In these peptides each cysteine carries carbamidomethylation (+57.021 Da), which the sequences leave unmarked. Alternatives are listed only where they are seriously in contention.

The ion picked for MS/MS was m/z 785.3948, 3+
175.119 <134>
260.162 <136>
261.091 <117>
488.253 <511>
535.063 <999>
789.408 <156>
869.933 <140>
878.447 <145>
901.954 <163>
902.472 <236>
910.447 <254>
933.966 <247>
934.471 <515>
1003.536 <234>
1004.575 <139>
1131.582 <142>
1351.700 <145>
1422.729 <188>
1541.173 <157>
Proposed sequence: MEKVPM(ox)TVAGYQTLDEELKR
Confidence: probable
Molecular formula: C101H168N26O34S2
Calculated monoisotopic mass: 2353.1658 Da
Precursor mass error: -1.4 ppm
Intensity explained: 47%
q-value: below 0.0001
From protein: Transcription elongation factor GreA (greA, B8H1V7)
Position in protein: 1-20
Protein's organism: Caulobacter vibrioides
Precursor neutral mass: 2353.163 Da
Order taken from the database: M1-E2, K3-V4, P5-V8, G10-Q12, T13-L14, D15-K19
Peaks accounted for:
175.119 <134> = y1+
260.162 <136> = unknown
261.091 <117> = b2+
488.253 <511> = b4+
535.063 <999> = unknown
789.408 <156> = y6+
869.933 <140> = unknown
878.447 <145> = unknown
901.954 <163> = unknown
902.472 <236> = unknown
910.447 <254> = unknown
933.966 <247> = y16++
934.471 <515> = y16++ isotope
1003.536 <234> = y8+
1004.575 <139> = unknown
1131.582 <142> = unknown
1351.700 <145> = y11+
1422.729 <188> = y12+
1541.173 <157> = unknown

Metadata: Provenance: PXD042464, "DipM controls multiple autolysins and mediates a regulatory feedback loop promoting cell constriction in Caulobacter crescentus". Sample species: Caulobacter vibrioides. Recorded for this sample: strain: NA1000 derivative; material: cells; extract: anti-FLAG co-immunoprecipitation after formaldehyde crosslinking. enzyme=trypsin. Measured on Q Exactive Plus (HCD).